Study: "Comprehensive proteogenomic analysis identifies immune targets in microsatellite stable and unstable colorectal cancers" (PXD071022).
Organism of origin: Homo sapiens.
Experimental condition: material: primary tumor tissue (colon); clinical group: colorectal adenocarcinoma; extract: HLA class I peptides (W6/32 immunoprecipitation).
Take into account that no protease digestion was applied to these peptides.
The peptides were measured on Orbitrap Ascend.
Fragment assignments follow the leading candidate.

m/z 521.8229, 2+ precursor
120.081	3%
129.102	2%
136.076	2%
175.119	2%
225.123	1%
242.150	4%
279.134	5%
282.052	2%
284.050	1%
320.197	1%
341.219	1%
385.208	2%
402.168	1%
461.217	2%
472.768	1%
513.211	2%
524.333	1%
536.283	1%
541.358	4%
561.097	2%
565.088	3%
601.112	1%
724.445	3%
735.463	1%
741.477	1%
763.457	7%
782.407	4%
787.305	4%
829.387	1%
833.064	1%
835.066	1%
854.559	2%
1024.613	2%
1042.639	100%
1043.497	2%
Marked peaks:
175.119 → y_1
541.358 → y_4
741.477 → y_6
854.559 → y_7
524.333 → y_4-17
724.445 → y_6-17
385.208 → b_4-18
1042.639 → parent
Call: STITVPLRR (90%)
Modifications: none; Formula: C45H83N15O13; Monoisotopic mass: 1041.6295 Da; Precursor mass error: +1.7 ppm; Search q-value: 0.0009; From protein: E3 ubiquitin-protein ligase RNF6 (RNF6, Q9Y252); Taxon: Homo sapiens